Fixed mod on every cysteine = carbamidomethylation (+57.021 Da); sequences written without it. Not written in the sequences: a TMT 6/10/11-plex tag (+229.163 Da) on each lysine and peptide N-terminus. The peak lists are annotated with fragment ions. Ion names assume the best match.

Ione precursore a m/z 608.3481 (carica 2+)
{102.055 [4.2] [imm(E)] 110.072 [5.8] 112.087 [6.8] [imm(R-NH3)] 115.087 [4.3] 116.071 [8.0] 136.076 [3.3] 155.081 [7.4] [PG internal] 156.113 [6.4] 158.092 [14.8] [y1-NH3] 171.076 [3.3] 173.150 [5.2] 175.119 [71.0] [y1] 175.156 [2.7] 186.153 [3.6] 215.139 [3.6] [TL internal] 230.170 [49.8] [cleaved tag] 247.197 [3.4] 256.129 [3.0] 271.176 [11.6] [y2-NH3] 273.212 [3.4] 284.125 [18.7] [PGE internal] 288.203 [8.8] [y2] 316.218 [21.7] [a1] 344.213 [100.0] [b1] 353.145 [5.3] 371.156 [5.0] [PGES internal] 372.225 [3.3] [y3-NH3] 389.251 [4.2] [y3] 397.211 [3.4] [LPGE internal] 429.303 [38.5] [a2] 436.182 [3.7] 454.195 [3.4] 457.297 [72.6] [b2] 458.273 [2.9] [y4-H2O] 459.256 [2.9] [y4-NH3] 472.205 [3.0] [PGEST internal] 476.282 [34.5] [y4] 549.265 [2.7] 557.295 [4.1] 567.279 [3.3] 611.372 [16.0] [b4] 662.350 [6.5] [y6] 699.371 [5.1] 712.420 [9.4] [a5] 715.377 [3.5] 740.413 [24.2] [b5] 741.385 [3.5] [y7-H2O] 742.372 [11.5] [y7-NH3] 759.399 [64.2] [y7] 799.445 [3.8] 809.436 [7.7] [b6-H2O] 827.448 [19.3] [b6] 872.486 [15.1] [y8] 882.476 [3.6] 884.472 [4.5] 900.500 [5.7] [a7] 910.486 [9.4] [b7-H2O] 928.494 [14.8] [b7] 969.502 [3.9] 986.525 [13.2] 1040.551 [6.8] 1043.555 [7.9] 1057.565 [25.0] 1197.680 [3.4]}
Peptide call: NLPGESTLR (prob. 99%)
PTMs: only the fixed ones
Elemental formula: C49[13C]4H91N14[15N]O17
Calculated monoisotopic mass: 1214.6822 Da
Matched intensity: 82%
Bonds covered: 8 of 8
Source protein: TRAF2 and NCK-interacting protein kinase (TNIK, Q9UKE5)
Protein positions: 343-351
Organism: Homo sapiens
Observed mass: 1214.682 Da
Cleavage: one end was not made by the enzyme

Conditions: Organism(s): Homo sapiens. Sample conditions: material: lysate mix of HEK293, K-562, HepG2 cells and placenta; method: kinobeads pull-down, TMT labelled. Digestion of the proteins employed trypsin.